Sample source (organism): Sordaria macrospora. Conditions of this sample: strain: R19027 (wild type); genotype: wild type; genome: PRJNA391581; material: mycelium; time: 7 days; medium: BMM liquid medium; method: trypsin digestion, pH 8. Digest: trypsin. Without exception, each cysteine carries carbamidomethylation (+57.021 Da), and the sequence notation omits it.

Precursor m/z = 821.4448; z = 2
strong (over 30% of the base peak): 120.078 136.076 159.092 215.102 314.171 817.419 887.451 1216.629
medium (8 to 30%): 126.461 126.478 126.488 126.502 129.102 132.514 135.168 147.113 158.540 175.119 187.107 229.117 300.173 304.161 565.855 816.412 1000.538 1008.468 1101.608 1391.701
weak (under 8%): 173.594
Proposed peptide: DVVINTIAGLINDER (99%)
Formula: C70H120N20O25; Share of listed intensity explained: 42%; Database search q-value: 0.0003; From protein: THUMP domain-containing protein (SMACR_03500, A0A8S8ZJ91); Position in protein: 267-281; Protein's organism: Sordaria macrospora; Measured neutral mass: 1640.875 Da
Peak identities:
y1	175.119
y2	304.161
y7	816.412
y8	887.451
y9	1000.538
b2	215.102
b3	314.171
a2	187.107